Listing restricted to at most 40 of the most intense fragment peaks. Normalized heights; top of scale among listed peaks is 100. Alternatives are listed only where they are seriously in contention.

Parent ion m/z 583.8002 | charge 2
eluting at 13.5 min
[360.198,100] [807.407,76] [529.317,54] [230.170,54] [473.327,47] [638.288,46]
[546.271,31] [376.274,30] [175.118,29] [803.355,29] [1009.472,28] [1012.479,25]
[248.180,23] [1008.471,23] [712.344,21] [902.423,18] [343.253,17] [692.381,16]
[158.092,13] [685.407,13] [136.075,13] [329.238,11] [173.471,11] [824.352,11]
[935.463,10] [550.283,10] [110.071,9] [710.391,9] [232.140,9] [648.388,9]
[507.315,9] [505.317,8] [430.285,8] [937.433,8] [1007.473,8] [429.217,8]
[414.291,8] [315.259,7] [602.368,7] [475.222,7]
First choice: [TMT6plex]-LADYN[Deamidated]QGR
Match confidence: 0.99
Theoretical neutral mass: 1165.5930 Da | Intensity explained: 54% | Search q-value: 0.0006 | Protein match: Nucleoporin NUP145 (NUP145, G0SAK3) | Organism: Chaetomium thermophilum | Order not shown by the fragments: none
Ions assigned: {"136.075": "imm(Y)", "158.092": "y1-17", "175.118": "y1", "230.170": "whole tag", "232.140": "y2", "315.259": "a1", "343.253": "b1", "360.198": "y3", "414.291": "b2", "475.222": "y4", "529.317": "b3", "638.288": "y5", "692.381": "b4", "807.407": "b5", "824.352": "y7", "935.463": "b6"}

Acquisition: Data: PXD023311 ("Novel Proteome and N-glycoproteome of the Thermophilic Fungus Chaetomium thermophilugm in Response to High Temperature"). The sample originates from Thermochaetoides thermophila. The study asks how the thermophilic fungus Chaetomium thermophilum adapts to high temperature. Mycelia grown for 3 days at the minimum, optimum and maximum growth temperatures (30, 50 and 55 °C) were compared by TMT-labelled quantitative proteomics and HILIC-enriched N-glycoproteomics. Sample details: strain: CGMCC 3.17990; material: mycelium; medium: CCM medium; time: 3 days growth; temperature: 30, 50 and 55 °C mixed in one TMT set; fraction: 7. Digestion: trypsin. The instrument in this experiment was Q Exactive Plus; ions were fragmented by HCD.